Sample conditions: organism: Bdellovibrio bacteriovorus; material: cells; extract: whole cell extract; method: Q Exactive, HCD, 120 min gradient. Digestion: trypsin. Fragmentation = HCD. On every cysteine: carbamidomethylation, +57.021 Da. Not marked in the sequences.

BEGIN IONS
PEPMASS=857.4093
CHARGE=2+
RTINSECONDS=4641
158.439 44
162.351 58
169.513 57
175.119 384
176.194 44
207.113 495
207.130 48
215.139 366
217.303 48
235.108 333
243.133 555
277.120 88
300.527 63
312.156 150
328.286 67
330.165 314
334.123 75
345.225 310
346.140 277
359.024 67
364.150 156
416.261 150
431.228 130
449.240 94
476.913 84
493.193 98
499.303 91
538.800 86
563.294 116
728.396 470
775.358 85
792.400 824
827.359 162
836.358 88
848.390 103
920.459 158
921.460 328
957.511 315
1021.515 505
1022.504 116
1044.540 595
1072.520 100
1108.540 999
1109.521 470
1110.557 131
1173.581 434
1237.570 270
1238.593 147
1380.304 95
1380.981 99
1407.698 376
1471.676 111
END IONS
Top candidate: LESFESTQTQM(ox)AGLR
Reliability: almost certain, 99%
Not ruled out: none
Modified residues: oxidation on M11
Chemical formula: C71H116N20O27S
Monoisotopic mass: 1712.8039 Da
Precursor mass error: +0.1 ppm
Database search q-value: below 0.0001
From protein: Putative inactivated Zn-dependent peptidase, PMBA ortholog (pmbA, Q6MPA0)
Taxon: Bdellovibrio bacteriovorus
Marked peaks: y1 (175.119) | y3 (345.225) | y4 (416.261) | y5 (563.294) | y7 (792.400) | y8 (920.459) | y9 (1021.515) | y10 (1108.540) | y11 (1237.570) | y13 (1471.676) | b2 (243.133) | b3 (330.165) | y9-CH4SO (957.511) | y10-CH4SO (1044.540) | y11-CH4SO (1173.581) | b3-H2O (312.156) | a2 (215.139) | int SF-CO (207.113) | int SF (235.108) | int FE (277.120) | int ESF-H2O (346.140) | int ESF (364.150) | int ESFE (493.193)